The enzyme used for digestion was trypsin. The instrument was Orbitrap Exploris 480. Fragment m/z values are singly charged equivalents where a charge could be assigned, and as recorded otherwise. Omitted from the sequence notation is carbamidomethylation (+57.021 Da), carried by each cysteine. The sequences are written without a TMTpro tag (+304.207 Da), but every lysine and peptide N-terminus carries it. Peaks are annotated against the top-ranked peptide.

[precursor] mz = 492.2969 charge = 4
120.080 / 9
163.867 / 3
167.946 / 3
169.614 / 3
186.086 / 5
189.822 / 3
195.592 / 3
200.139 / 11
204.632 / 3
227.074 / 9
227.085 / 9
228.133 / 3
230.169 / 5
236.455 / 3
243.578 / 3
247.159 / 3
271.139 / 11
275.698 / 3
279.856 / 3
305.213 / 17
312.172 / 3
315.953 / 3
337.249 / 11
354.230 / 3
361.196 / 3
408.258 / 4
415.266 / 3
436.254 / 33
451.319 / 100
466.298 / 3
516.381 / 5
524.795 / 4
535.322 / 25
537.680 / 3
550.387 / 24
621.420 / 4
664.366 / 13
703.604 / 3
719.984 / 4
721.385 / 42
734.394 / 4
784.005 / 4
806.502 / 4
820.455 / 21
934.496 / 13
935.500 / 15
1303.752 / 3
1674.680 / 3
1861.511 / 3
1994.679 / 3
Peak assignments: 186.09 is internal-AN, 200.14 is internal-NI-28, 228.13 is internal-NI, 271.14 is internal-GVN, 275.70 is y_2^2+, 305.21 is intact tag, 408.26 is a_1, 436.25 is b_1, 451.32 is y_1, 535.32 is b_2, 550.39 is y_2, 621.42 is y_3, 664.37 is b_3, 721.39 is b_4, 806.50 is y_5, 820.46 is b_5, 934.50 is b_6, 935.50 is b_6 M+1
Candidate sequences:
1) MVEGVNILANAVK (very high)
Modifications: only the fixed ones
Chemical formula: C75[13C]14H154N18[15N]4O24S
Precursor error: +0.3 ppm
Cleavages seen: 10 of 12
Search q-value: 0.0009
Neutral mass: 1965.158 Da
Stretches of unproven order: A9-N10